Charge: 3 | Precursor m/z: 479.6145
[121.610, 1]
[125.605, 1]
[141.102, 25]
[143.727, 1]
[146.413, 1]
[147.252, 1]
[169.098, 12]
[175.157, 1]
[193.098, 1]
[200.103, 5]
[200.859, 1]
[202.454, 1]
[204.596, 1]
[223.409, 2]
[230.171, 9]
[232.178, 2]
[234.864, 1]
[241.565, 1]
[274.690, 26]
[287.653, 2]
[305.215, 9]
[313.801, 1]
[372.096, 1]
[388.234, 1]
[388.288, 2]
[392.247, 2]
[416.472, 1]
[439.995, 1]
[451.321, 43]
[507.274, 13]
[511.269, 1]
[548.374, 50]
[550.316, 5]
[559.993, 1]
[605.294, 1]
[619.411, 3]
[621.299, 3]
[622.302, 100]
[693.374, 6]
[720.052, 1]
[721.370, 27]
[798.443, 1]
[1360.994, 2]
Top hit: [TMTpro]-SDDVPAPK[TMTpro]
Conf.: very high, 99%
Mods: a TMTpro tag on the N-terminus and a TMTpro tag on K8; Calculated monoisotopic mass: 1435.8168 Da; Error: +3.4 ppm; Intensity explained: 84%; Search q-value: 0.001; Source protein: Fibronectin (Fn1, P04937); Location: 903-910; Observed mass: 1435.822 Da
Peak assignments:
- PA-28 internal, 141.102
- PA internal, 169.098
- y2^2+, 274.690
- intact tag, 305.215
- b1, 392.247
- y1, 451.321
- b2, 507.274
- y2, 548.374
- y3, 619.411
- b3, 622.302
- a4, 693.374
- b4, 721.370

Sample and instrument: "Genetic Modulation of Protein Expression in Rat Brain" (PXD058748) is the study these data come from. The biological source of the sample is Rattus norvegicus. Sample details: material: whole brain. Cleaved with trypsin. The fragmentation method was HCD, and the measurements were made on Orbitrap Fusion.